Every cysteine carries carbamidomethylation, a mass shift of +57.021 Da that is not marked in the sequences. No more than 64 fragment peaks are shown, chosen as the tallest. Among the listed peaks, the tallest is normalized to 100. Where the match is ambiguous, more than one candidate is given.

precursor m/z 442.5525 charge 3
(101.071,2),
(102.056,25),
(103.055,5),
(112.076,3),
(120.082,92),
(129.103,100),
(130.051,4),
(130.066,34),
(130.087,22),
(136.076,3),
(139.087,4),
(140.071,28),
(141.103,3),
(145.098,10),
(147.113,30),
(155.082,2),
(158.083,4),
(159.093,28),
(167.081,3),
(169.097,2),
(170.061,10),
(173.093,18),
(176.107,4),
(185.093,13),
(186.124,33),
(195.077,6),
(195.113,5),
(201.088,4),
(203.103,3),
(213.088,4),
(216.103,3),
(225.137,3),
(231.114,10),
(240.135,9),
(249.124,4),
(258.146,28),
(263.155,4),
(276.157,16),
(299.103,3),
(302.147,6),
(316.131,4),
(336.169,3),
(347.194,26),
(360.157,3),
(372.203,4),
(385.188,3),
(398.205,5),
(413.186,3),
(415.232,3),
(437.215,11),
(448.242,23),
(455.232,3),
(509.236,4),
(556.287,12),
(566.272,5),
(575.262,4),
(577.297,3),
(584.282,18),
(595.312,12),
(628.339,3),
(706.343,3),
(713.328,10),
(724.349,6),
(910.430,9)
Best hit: ETGKWEFTAEK
Assignment confidence: near certain
Also possible: none
Precursor mass error: +4.3 ppm
Explained intensity: 72%
Bond coverage: 7 of 10
Explained peaks:
ion	m/z
y1	147.113
y2	276.157
y3	347.194
y4	448.242
y5	595.312
y6	724.349
y7	910.430
y1-H2O	129.103
y1-NH3	130.087
y2-H2O	258.146
y5-H2O	577.297
y6-H2O	706.343
b2-H2O	213.088
b4-H2O	398.205
b5-H2O	584.282
b6-H2O	713.328
a1	102.056
a2	203.103
int TA-CO	145.098
int TA-H2O	155.082
int TA	173.093
int GK	186.124
int AE	201.088
int FT-H2O	231.114
int FT	249.124
int WE	316.131
int GKW	372.203
imm(F)	120.082
imm(W)	159.093

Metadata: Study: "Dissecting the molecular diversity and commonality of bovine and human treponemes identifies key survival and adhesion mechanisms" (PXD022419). Experimental condition: material: cell pellet. The proteins underwent trypsin digestion. Instrument of acquisition: Q Exactive.